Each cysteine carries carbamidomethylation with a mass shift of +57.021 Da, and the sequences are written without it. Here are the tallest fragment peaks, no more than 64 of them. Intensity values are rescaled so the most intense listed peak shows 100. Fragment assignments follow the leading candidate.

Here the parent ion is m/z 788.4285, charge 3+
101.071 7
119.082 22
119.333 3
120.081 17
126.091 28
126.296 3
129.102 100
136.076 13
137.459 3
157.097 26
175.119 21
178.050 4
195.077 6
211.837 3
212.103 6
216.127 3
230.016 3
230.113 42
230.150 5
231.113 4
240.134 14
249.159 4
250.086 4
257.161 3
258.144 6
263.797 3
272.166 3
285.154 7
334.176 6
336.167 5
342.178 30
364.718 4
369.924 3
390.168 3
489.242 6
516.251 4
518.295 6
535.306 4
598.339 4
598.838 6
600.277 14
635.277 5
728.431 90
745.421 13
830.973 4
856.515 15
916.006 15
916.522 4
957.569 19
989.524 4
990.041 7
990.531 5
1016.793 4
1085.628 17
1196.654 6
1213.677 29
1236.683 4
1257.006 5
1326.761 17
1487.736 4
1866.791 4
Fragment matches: 175.119 (y1) | 518.295 (y4) | 728.431 (y6) | 364.718 (y6^2+) | 856.515 (y7) | 957.569 (y8) | 1085.628 (y9) | 1213.677 (y10) | 1326.761 (y11) | 745.421 (y12^2+) | 916.006 (y15^2+) | 157.097 (b2) | 258.144 (b3) | 1196.654 (y10-17) | 598.339 (y10-18^2+) | 598.838 (y10-17^2+) | 240.134 (b3-18) | 516.251 (b5-17) | 129.102 (a2) | 230.150 (a3) | 212.103 (internal TQ-18) | 230.113 (internal TQ) | 257.161 (internal NK(+42.01)-28) | 285.154 (internal NK(+42.01)) | 334.176 (internal K(+42.01)Y) | 342.178 (internal GNK(+42.01)) | 489.242 (internal FGNK(+42.01)) | 101.071 (imm. Q) | 120.081 (imm. F) | 126.091 (imm. K(ac)-17) | 136.076 (imm. Y)
Leading candidate: GVTQFGNK(+42.01)YIQQTKPLTLER
How sure: near certain
Modified residues: acetylation on K8; Error: -0.3 ppm; Intensity explained: 80%; Bonds covered: 12 of 19; Source protein: Cleavage and polyadenylation specificity factor subunit 5 (NUDT21, O43809); Location: 16-35; Residues whose order the peaks leave open: G1-V2, Q4-F5, G6-K8, P15-L16, T17-E19

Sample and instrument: Material from Homo sapiens was analysed. The sample was digested using trypsin. Peptide fragmentation: HCD.